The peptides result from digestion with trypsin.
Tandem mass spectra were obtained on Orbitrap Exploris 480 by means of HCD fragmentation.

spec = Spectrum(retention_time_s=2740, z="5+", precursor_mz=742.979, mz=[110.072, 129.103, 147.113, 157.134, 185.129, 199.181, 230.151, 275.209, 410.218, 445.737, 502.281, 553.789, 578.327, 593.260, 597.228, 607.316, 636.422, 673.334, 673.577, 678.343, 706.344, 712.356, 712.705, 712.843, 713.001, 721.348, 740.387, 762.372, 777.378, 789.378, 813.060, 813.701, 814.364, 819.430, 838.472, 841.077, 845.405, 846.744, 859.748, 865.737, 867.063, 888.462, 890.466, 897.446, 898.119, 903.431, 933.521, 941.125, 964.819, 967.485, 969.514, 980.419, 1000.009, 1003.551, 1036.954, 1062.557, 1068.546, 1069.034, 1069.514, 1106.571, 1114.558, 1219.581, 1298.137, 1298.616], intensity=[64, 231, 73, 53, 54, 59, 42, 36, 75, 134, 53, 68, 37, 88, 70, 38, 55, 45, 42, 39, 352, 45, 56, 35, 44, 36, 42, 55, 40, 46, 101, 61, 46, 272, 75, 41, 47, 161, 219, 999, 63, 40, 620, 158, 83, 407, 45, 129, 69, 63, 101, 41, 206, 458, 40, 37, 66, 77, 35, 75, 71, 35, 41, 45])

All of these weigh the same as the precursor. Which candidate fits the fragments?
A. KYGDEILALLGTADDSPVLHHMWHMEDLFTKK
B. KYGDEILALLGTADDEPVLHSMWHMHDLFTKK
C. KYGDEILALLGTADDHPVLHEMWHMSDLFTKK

C. Matched b and y ions stand at 18 for A, 19 for B and 22 for C.

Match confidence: 99%
Fragment annotation: imm H = 110.07; y1-18 = 129.10; y1 = 147.11; internal LA-28 = 157.13; internal LA = 185.13; internal TK = 230.15; y2 = 275.21; b7^2+ = 410.22; b8^2+ = 445.74; b9^2+ = 502.28; y9^2+ = 553.79; b11-18^2+ = 578.33; b5 = 593.26; b6 = 706.34; y11^2+ = 712.36; y19^3+ = 789.38; y20^3+ = 813.06; b7 = 819.43; y7 = 838.47; y13^2+ = 845.41; y21^3+ = 846.74; b8 = 890.47; y25^3+ = 964.82; y8 = 969.51; y16^2+ = 1000.01; b9 = 1003.55; y17^2+ = 1068.55; y9 = 1106.57